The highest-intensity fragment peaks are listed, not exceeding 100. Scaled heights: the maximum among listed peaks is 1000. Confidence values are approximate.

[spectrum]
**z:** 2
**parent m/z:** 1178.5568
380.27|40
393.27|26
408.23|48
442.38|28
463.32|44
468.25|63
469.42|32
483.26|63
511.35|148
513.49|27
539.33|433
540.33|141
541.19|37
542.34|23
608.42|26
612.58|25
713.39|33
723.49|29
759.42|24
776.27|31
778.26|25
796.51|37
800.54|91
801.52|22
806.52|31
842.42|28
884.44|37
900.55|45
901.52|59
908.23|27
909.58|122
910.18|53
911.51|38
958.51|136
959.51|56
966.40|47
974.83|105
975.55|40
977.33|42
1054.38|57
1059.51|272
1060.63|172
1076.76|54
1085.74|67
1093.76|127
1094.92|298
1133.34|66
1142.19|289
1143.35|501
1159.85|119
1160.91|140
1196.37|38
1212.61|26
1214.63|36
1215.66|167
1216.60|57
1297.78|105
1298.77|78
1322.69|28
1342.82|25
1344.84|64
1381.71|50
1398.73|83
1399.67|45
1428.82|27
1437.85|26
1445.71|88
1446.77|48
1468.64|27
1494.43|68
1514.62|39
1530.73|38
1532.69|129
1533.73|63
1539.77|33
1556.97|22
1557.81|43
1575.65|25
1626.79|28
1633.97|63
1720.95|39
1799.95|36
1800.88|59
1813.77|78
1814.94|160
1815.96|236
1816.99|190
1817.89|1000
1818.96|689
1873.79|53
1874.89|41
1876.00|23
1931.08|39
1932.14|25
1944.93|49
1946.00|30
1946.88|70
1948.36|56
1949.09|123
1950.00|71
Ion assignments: y4 at 483.26, y6 +TE at 713.39, y7 +S at 800.54, y8 +T at 901.52, y9 +G at 958.51, y10 +T at 1059.51, y12 +GV at 1215.66, y14 +TE at 1445.71, y15 +S at 1532.69, y17 +ST at 1720.95, y18 +P at 1817.89, y18(2+) at 909.58, y19 +M at 1949.09, y19(2+) at 974.83, y22(2+) +PAA at 1094.92, y23(2+) +P at 1143.35, b5 at 408.23, b6 +M at 539.33, b10 at 911.51, b14 at 1297.78, b15 +T at 1398.73, b20 at 1873.79, b21 +A at 1944.93, y8-NH3 at 884.44, y18-H2O at 1799.95, y18-NH3 at 1800.88, b9-H2O at 806.52, a5 at 380.27, a6 at 511.35, a9 at 796.51, b6 iso1 at 540.33, y7 iso1 at 801.52, y9 iso1 at 959.51, y10 iso1 at 1060.63, y12 iso1 at 1216.60, b14 iso1 at 1298.77, b15 iso1 at 1399.67, y14 iso1 at 1446.77, y15 iso1 at 1533.73, y18 iso1 at 1818.96, b20 iso1 at 1874.89, b21 iso1 at 1946.00, y19 iso1 at 1950.00
Candidate: APPAAMPSTSTEGVTGTSTEAQEK[Label:13C(6)15N(2)]
Posterior probability: 0.99
Other contenders: none
Molecular formula: C90[13C]6H158N24[15N]2O40S
Explained intensity: 65%
Backbone bonds with an ion: 15 of 23
Species: Mus musculus

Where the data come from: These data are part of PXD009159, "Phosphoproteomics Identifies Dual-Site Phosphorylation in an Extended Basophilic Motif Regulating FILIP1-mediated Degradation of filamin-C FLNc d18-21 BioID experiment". The sample under study is from Mus musculus. Recorded for this sample: strain: C2; material: myotubes; treatment: electrical pulse stimulation 4 h; time: differentiation day 4; extract: streptavidin pull-down of biotinylated proteins; mixed conditions: BirA* control, BirA*-FLNc d18-21 with biotin, BirA*-FLNc d18-21 without biotin. The protease used was trypsin. The mass spectrometer was LTQ Orbitrap Elite. Low-resolution MS/MS; allow 0.5 m/z on fragment masses.